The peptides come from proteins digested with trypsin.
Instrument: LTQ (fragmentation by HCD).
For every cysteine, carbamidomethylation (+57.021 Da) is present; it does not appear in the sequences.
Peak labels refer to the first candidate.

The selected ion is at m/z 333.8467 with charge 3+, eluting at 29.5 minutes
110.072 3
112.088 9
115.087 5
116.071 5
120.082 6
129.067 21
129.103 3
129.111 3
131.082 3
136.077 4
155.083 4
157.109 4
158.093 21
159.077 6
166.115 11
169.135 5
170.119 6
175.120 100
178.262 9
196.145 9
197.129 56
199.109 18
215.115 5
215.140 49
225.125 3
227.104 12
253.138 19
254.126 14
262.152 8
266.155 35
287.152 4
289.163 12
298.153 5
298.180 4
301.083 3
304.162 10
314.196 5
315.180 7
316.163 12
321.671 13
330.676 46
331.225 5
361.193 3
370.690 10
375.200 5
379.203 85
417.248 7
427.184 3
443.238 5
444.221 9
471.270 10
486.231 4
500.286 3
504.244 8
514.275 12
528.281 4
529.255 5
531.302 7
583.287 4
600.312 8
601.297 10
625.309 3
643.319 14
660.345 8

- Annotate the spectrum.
    175.12 y1 +R
  331.23 y2 +R
  166.12 y2++
  531.30 y4 +AE
  266.16 y4++
  660.35 y5 +E
  330.68 y5++
  379.20 y6++ +P
  253.14 y6+++
  157.11 y1-H2O
  158.09 y1-NH3
  314.20 y2-NH3
  443.24 y3-NH3
  514.28 y4-NH3
  643.32 y5-NH3
  321.67 y5-H2O++
  370.69 y6-NH3++
  225.13 b2-H2O
  215.14 a2
  199.11 PE-CO internal
  227.10 PE internal
  427.18 PEAE internal
  486.23 EAER internal
  583.29 PEAER internal
  112.09 imm. R-NH3

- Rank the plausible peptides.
  EIPEAERR
Reliability: secure, 99%